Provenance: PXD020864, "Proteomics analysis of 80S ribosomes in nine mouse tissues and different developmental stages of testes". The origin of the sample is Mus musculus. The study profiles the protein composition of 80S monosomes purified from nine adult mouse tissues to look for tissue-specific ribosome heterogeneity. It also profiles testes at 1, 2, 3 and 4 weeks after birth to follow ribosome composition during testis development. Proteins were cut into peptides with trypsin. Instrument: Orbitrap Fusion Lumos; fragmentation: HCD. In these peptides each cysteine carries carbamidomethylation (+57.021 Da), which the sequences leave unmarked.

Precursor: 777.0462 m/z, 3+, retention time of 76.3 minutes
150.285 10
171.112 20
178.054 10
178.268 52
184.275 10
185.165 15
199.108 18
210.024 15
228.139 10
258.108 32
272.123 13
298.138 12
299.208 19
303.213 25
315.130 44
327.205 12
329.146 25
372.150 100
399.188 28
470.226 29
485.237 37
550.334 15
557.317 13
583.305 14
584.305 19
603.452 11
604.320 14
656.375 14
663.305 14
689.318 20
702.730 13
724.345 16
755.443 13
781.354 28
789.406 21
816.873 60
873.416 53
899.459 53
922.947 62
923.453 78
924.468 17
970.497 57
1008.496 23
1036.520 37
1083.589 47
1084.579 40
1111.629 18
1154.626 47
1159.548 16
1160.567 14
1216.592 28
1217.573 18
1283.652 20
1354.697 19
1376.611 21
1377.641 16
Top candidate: (+43.01)-DVGGIVLANACGPCIGQWDRK
Reliability: 85%
Could also be: other [15%]
Theoretical neutral mass: 2328.1103 Da
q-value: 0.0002
Source protein: Aconitate hydratase, mitochondrial (Aco2, Q99KI0)
Measured neutral mass: 2328.117 Da
Order taken from the database: D1-V2, N9-A10, G12-I15, G16-Q17, W18-D19, R20-K21
Fragment matches: 372.150 b4; 923.453 y16^2+ isotope; 922.947 y16^2+; 816.873 y14^2+; 970.497 y17-H2O^2+; 873.416 y15^2+; 315.130 b3; 1036.520 y19^2+; 485.237 b5; 258.108 b2; 1216.592 y10; 781.354 y13^2+; 303.213 y2; 1376.611 y11; 789.406 y6; 171.112 internal GI; 584.305 b6; 604.320 y4; 327.205 internal VGGI